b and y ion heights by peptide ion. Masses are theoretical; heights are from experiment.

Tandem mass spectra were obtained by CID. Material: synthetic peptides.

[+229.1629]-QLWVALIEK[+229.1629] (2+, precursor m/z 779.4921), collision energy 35
358.229 599 b1
376.276 609 y1
401.765 10 y5^2
471.313 679 b2
505.318 599 y2
544.339 20 y7^2
600.881 70 y8^2
618.402 689 y3
657.392 879 b3
731.486 549 y4
756.461 989 b4
802.524 999 y5
827.498 719 b5
901.592 809 y6
940.582 659 b6
1053.666 380 b7
1087.671 769 y7
1182.708 360 b8
1200.755 589 y8

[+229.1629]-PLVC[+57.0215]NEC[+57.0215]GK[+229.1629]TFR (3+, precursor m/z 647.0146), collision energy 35
322.187 71 y2
419.261 71 y5^2
423.235 71 y3
440.307 392 b2
499.276 999 y6^2
539.375 714 b3
563.797 107 y7^2
620.819 143 y8^2
699.406 214 b4
700.834 321 y9^2
750.368 321 y10^2
758.904 321 b9^2
806.910 250 y11^2
809.428 357 b10^2
813.449 214 b5
837.514 143 y5
882.963 571 b11^2
942.492 392 b6
997.545 107 y6
1240.631 36 y8
1400.661 71 y9

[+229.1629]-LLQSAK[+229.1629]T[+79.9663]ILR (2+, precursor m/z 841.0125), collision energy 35
288.203 240 y2
343.254 759 b1
401.287 999 y3
456.338 549 b2
470.283 10 y5^2
549.318 90 y7^2
550.366 100 b6^2
582.301 90 y4
584.397 859 b3
613.347 20 y8^2
669.889 290 y9^2
671.429 390 b4
697.415 220 b8^2
742.466 749 b5
939.559 170 y5
1010.596 180 y6
1097.628 420 y7
1099.724 679 b6
1225.687 40 y8
1280.738 30 b7
1338.771 230 y9
1393.822 80 b8
1506.906 559 b9

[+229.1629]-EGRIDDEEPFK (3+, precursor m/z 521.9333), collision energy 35
286.671 50 b3^2
294.181 50 y2
343.213 20 b4^2
359.213 70 b1
391.234 290 y3
400.727 430 b5^2
416.234 10 b2
458.240 889 b6^2
496.732 20 y8^2
572.335 20 b3
587.283 929 b8^2
603.293 130 y10^2
635.809 420 b9^2
649.319 120 y5
685.419 10 b4
709.344 999 b10^2
764.346 80 y6
879.373 10 y7
915.473 10 b6
992.457 10 y8

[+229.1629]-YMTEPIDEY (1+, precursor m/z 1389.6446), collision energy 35
393.234 30 b1
524.274 110 b2
625.322 130 b3
636.288 40 y5
754.364 699 b4
851.417 80 b5
964.501 150 b6
997.418 10 y8
1079.528 999 b7
1208.571 390 b8